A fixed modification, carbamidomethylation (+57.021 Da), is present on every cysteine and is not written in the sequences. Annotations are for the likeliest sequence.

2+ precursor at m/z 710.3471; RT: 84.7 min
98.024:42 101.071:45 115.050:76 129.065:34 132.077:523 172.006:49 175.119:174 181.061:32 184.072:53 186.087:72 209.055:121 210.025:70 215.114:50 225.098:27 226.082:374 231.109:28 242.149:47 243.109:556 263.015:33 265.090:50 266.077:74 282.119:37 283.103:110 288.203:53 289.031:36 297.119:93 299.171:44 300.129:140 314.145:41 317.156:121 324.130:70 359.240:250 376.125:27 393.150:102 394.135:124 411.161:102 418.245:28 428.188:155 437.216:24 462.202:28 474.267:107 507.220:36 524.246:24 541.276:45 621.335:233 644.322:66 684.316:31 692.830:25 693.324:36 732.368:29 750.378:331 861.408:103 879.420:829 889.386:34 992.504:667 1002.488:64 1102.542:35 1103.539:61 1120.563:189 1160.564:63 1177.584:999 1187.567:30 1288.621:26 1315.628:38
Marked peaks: 175.119 y1, 288.203 y2, 359.240 y3, 474.267 y4, 621.335 y5, 750.378 y6, 879.420 y7, 992.504 y8, 1120.563 y9, 1177.584 y10, 243.109 b2, 300.129 b3, 428.188 b4, 541.276 b5, 732.368 y6-H2O, 861.408 y7-H2O, 1103.539 y9-NH3, 1160.564 y10-NH3, 1288.621 y11-NH3, 644.322 y11-H2O++, 225.098 b2-H2O, 226.082 b2-NH3, 282.119 b3-H2O, 283.103 b3-NH3, 411.161 b4-NH3, 524.246 b5-NH3, 215.114 a2, 186.087 int(QG), 242.149 int(QI), 299.171 int(GQI), 314.145 int(QGQ), 101.071 immonium Q
Rank 1: NQGQIEEFDAIR (high)
Elemental formula: C60H94N18O22 | Theoretical neutral mass: 1418.6790 Da | Explained intensity: 74% | Backbone bonds with an ion: 10 of 11 | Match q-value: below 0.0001 | Protein match: DNA-directed RNA polymerase subunit beta' (rpoC, Q9HWC9) | Position in protein: 10-21 | Observed mass: 1418.680 Da | Residues whose order the peaks leave open: N1-Q2

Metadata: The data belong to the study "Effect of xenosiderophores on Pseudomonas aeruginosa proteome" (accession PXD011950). This sample is of Pseudomonas aeruginosa PAO1 origin. The study asks how Pseudomonas aeruginosa changes its proteome when it senses siderophores made by other microbes (xenosiderophores). PAO1 was grown under iron starvation with or without different xenosiderophores, and cell lysates were analysed by shotgun proteomics in biological triplicates. Conditions of this sample: strain: PAO1; material: cell lysate; medium: iron-starvation medium. The digesting enzyme was trypsin. Instrument = Q Exactive.